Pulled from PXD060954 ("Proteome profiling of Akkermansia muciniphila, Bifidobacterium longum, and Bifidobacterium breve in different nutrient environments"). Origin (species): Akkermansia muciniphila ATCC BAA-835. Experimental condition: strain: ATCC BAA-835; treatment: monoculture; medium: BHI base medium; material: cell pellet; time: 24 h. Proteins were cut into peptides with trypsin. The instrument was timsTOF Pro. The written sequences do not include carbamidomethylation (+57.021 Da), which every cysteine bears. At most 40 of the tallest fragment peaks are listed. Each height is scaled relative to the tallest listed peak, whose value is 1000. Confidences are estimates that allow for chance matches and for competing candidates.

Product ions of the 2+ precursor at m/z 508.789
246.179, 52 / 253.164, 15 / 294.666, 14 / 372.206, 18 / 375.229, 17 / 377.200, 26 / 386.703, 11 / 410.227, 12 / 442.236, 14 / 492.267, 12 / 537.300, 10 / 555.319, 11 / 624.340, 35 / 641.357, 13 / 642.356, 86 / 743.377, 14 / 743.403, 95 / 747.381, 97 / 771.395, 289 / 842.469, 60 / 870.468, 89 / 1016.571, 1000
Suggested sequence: IRPSTSEVK [high, 99%]
Chemical formula: C43H77N13O15; Calculated mass: 1015.5662 Da; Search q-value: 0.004; From protein: Class II aldolase/adducin family protein (Amuc_1829, B2UN36); Protein positions: 104-112; Taxon: Akkermansia muciniphila; Observed mass: 1015.563 Da; Order not shown by the fragments: I1-R2, P3-T5
Ion assignments: [(246.18, "y2"), (253.16, "b2-NH3"), (375.23, "y3"), (377.20, "b7-H2O²⁺"), (442.24, "internal RPST"), (555.32, "b5"), (624.34, "b6-H2O"), (642.36, "b6"), (743.40, "a7"), (747.38, "y7"), (771.40, "b7"), (842.47, "a8"), (870.47, "b8"), (1016.57, "precursor")]